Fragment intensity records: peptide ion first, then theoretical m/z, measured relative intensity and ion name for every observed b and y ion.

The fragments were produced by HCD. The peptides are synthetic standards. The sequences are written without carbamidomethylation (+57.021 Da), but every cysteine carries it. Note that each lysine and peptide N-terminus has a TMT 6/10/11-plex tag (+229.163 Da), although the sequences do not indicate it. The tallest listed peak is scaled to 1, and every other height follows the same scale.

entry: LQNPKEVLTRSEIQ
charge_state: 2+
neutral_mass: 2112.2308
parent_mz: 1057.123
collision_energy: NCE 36
147.076:0.100 = y(1);
343.254:0.860 = b(1);
471.313:0.830 = b(2);
585.356:0.870 = b(3);
632.336:0.060 = y(5);
634.392:0.160 = b(7)(2+);
690.934:0.250 = b(8)(2+);
733.384:0.130 = y(6);
741.458:0.150 = b(9)(2+);
764.948:0.640 = y(11)(2+);
819.509:0.270 = b(10)(2+);
821.970:0.210 = y(12)(2+);
846.468:0.180 = y(7);
863.025:0.100 = b(11)(2+);
885.999:0.260 = y(13)(2+);
927.546:1.000 = b(12)(2+);
945.536:0.320 = y(8);
984.088:0.240 = b(13)(2+);
1074.579:0.110 = y(9);
1168.709:0.200 = b(6);
1267.777:0.110 = b(7);
1528.890:0.420 = y(11);
1642.932:0.190 = y(12);
1770.991:0.090 = y(13)

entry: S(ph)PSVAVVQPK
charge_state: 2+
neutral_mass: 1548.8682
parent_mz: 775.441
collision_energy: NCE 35
376.276:0.250 = y(1);
397.169:0.390 = b(1);
473.328:1.000 = y(2);
601.387:0.150 = y(3);
680.322:0.020 = b(4);
700.456:0.140 = y(4);
751.359:0.060 = b(5);
799.524:0.080 = y(5);
850.427:0.060 = b(6);
870.561:0.140 = y(6);
949.496:0.040 = b(7);
969.629:0.030 = y(7);
1077.554:0.030 = b(8);
1153.714:0.130 = y(9)

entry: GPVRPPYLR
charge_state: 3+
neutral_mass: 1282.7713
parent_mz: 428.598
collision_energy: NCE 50
175.119:0.520 = y(1);
274.663:0.010 = y(4)(2+);
287.192:1.000 = b(1);
288.203:0.140 = y(2);
320.211:0.110 = b(4)(2+);
368.737:0.080 = b(5)(2+);
384.244:0.090 = b(2);
451.266:0.070 = y(3);
483.313:0.130 = b(3);
548.319:0.200 = y(4);
645.372:0.180 = y(5)

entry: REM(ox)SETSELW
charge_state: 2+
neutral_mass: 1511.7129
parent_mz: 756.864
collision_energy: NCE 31
205.097:0.310 = y(1);
318.181:0.170 = y(2);
386.271:0.040 = b(1);
439.716:0.070 = b(5)(2+);
490.239:0.050 = b(6)(2+);
515.314:0.040 = b(2);
533.755:0.070 = b(7)(2+);
598.277:1.000 = b(8)(2+);
654.819:0.540 = b(9)(2+);
979.472:0.030 = b(6);
1066.504:0.050 = b(7);
1195.546:0.420 = b(8);
1308.630:0.130 = b(9)